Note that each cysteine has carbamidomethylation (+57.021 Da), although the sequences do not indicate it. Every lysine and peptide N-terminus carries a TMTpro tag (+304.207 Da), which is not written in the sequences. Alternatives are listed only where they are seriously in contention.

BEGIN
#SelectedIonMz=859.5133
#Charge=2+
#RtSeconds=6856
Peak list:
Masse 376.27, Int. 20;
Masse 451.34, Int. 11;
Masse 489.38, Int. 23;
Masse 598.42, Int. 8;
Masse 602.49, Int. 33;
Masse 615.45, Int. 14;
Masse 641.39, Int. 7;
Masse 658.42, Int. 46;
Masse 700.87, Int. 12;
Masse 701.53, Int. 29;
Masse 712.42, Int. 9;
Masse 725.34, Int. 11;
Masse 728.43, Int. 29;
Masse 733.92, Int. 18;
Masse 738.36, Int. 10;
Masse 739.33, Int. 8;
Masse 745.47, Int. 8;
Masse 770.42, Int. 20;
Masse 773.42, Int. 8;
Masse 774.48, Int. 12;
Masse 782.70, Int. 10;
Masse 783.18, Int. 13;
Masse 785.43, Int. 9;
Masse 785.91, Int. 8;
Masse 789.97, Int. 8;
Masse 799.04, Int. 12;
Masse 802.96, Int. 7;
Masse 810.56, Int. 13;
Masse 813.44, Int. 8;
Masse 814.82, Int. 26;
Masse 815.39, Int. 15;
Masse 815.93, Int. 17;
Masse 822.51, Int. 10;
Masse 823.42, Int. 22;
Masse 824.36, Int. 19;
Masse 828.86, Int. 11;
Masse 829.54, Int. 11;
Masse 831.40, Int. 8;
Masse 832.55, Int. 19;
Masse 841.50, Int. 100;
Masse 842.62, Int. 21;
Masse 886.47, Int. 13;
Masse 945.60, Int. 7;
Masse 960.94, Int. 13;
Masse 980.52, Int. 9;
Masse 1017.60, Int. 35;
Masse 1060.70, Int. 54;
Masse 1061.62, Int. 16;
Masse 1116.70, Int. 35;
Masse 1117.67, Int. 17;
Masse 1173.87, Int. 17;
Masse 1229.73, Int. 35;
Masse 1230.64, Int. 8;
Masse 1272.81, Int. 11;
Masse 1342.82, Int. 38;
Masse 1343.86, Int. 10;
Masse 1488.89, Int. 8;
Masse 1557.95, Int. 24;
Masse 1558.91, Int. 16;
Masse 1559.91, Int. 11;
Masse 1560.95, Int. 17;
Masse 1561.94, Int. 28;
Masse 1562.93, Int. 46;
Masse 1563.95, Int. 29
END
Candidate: ALLVMLDLVAAER, almost certain
Modified residues: only the fixed ones
Share of listed intensity explained: 40%
Backbone bonds with an ion: 9 of 12
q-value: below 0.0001
Protein match: Mannose-1-phosphate guanylyltransferase / Phosphomannomutase (KY5_1117c, A0A291Q3S1)
Location: 640-652
Neutral mass: 1717.012 Da
What each peak is: y_6+ 658.42, y_7+ 773.42, y_8+ 886.47, y_9+ 1017.60, y_10+ 1116.70, y_11+ 1229.73, y_11++ 615.45, y_12+ 1342.82, b_1+ 376.27, b_2+ 489.38, b_3+ 602.49, b_4+ 701.53, b_5+ 832.55, b_6+ 945.60, b_7+ 1060.70, b_8+ 1173.87, b_9+ 1272.81, y_6-NH3+ 641.39, b_7+ 13C 1061.62, y_10+ 13C 1117.67, y_11+ 13C 1230.64

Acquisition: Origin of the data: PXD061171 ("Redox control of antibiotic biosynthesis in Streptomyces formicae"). Sample species: Streptomyces formicae. Sample conditions: material: whole-cell biomass; medium: SFM agar; time: 5 days growth. The proteins were cleaved with trypsin. Spectra were acquired by CID fragmentation; the instrument was Orbitrap Eclipse. Low-resolution MS/MS; allow 0.5 m/z on fragment masses.